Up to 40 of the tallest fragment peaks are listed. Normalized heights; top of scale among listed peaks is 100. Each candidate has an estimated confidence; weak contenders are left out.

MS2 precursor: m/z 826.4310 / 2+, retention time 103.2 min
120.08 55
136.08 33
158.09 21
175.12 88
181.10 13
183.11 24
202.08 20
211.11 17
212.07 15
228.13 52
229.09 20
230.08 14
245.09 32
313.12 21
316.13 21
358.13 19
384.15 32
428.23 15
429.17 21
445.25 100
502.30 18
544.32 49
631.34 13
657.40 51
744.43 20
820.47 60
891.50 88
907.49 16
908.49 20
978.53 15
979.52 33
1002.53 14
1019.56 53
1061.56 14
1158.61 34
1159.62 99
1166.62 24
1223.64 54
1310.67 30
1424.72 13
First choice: LNNSGFQAYLVGGGVR (confidence 0.99)
PTMs: none
Molecular formula: C73H114N22O22
Monoisotopic mass: 1650.8478 Da
Explained intensity: 63%
From protein: Poly(A) polymerase I (pcnB, B4EUD5)
Protein positions: 27-42
Precursor neutral mass: 1650.847 Da
Labelled peaks:
m/z 175.12: y1 +R
m/z 445.25: y5
m/z 544.32: y6 +V
m/z 657.40: y7 +L
m/z 820.47: y8 +Y
m/z 891.50: y9 +A
m/z 1019.56: y10 +Q
m/z 1166.62: y11 +F
m/z 1223.64: y12 +G
m/z 1310.67: y13 +S
m/z 1424.72: y14 +N
m/z 228.13: b2 +LN
m/z 158.09: y1-NH3
m/z 428.23: y5-NH3
m/z 1002.53: y10-NH3
m/z 211.11: b2-NH3
m/z 202.08: internal NS
m/z 229.09: internal NN
m/z 120.08: F immonium
m/z 136.08: Y immonium

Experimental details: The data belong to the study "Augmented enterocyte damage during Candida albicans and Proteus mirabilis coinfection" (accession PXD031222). Species in the dataset: Candida albicans and Proteus mirabilis HI4320. Conditions of this sample: strain: HI4320; medium: KBM cell culture medium; treatment: none (unconditioned medium); time: 5 h. Proteins were cut into peptides with trypsin. Analysis was carried out on Q Exactive HF.